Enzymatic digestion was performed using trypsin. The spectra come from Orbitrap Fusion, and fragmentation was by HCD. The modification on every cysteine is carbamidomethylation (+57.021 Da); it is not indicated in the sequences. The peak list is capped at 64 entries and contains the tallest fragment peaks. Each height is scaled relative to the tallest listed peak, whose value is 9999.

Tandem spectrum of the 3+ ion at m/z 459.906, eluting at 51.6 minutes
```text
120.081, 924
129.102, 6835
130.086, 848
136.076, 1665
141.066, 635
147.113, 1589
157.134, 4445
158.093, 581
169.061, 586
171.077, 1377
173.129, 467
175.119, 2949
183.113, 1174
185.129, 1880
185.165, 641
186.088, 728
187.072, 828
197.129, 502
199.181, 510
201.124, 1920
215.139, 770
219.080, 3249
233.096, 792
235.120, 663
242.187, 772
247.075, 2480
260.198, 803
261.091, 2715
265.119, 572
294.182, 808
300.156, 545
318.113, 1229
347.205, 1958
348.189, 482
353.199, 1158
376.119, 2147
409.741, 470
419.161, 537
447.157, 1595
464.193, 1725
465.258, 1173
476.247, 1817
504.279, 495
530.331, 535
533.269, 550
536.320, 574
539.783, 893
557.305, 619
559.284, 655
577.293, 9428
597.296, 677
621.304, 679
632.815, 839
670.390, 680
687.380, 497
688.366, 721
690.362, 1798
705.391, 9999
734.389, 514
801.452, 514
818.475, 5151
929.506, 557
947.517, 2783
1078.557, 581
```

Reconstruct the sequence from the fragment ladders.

Neutral mass 1376.696 Da (precursor m/z 459.906, 3+).

y series | from C-terminus | start H2O + H+ (19.018):
y1 175.119: +156.101 = R
y3 347.205: +172.086 = a gap, perhaps A + T
y4 476.247: +129.042 = E
y5 577.293: +101.046 = T
y6 705.391: +128.098 = K
y7 818.475: +113.084 = L/I
y8 947.517: +129.042 = E
y9 1078.557: +131.040 = M
Remainder from the last y ion to MH+: 299.15 = a gap, perhaps L/I + W

In the b series, reading runs from the N-terminus and begins at a proton (1.007):
b2 185.129: +184.122 = a gap, perhaps A + L/I
b3 300.156: +115.027 = D

Reading, N- to C-terminus: <gap 184.122>DMELKTE<gap 172.086>R (unresolved stretches are given as masses). Leu and Ile weigh the same, so both are written L.

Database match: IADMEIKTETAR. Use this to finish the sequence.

IA weighs 184.121, for the gap of 184.122.
TA weighs 172.085, for the gap of 172.086.
The whole peptide comes to 1376.697 Da, against 1376.696 measured.

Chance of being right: 99%
Explained peaks: a2 = 157.13, y1-NH3 = 158.09, y1 = 175.12, b2 = 185.13, AD internal = 187.07, DM-CO internal = 219.08, ME-CO internal = 233.10, IK internal = 242.19, DM internal = 247.08, ME internal = 261.09, b3 = 300.16, ADM internal = 318.11, y3 = 347.21, y6^2 = 353.20, DME internal = 376.12, y7^2 = 409.74, ADME internal = 447.16, y8-H2O^2 = 465.26, y4 = 476.25, y9^2 = 539.78, y5-H2O = 559.28, y5 = 577.29, y10^2 = 597.30, y11^2 = 632.82, y6-H2O = 687.38, y6-NH3 = 688.37, y6 = 705.39, y7-NH3 = 801.45, y7 = 818.48, y8-H2O = 929.51, y8 = 947.52, y9 = 1078.56